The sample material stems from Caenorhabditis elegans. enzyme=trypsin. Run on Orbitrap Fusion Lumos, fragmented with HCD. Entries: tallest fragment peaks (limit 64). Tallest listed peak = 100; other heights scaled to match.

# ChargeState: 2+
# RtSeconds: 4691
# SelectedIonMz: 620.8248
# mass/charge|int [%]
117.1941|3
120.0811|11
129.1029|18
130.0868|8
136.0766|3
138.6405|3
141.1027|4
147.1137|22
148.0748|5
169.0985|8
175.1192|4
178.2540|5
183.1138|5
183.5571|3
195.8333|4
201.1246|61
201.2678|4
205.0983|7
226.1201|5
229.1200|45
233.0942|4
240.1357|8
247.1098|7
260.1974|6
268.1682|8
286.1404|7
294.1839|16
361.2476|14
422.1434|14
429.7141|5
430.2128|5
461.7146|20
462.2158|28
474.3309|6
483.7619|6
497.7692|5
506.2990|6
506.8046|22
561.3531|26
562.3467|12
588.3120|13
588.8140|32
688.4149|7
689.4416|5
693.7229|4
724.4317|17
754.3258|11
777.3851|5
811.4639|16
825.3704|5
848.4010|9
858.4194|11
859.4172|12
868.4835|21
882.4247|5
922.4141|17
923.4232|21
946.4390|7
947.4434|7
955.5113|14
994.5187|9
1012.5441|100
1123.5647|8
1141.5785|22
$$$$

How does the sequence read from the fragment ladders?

At charge 2+, a precursor m/z of 620.8248 gives a neutral mass of 1239.635 Da.

The y series is read from the C-terminus and starts from water plus a proton (19.018):
y1 147.1137: +128.0959 = K
y2 260.1974: +113.0837 = L/I
y3 361.2476: +101.0502 = T
y4 474.3309: +113.0833 = L/I
y5 561.3531: +87.0222 = S
y6 724.4317: +163.0786 = Y
y7 811.4639: +87.0322 = S
y8 868.4835: +57.0196 = G
y9 955.5113: +87.0278 = S
y10 1012.5441: +57.0328 = G
y11 1141.5785: +129.0344 = E
Subtracting the last y ion from MH+: 99.06 = V

b ladder, starting at 1.007 for a proton, read from the N-terminus:
b2 229.1200: +228.1127 = possibly D + L/I, or E + V, or M + P
b3 286.1404: +57.0204 = G

The spectrum matches VEGSGSYSITIK, whose calculated mass is 1239.635 Da. Caveat: nothing in these steps tells L from I.

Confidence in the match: 0.99
Ion assignments:
- 129.1029: y1-H2O
- 130.0868: y1-NH3
- 136.0766: Y immonium
- 147.1137: y1
- 201.1246: a2
- 229.1200: b2
- 260.1974: y2
- 286.1404: b3
- 361.2476: y3
- 474.3309: y4
- 497.7692: y10-H2O++
- 561.3531: y5
- 724.4317: y6
- 811.4639: y7
- 868.4835: y8
- 955.5113: y9
- 994.5187: y10-H2O
- 1012.5441: y10
- 1123.5647: y11-H2O
- 1141.5785: y11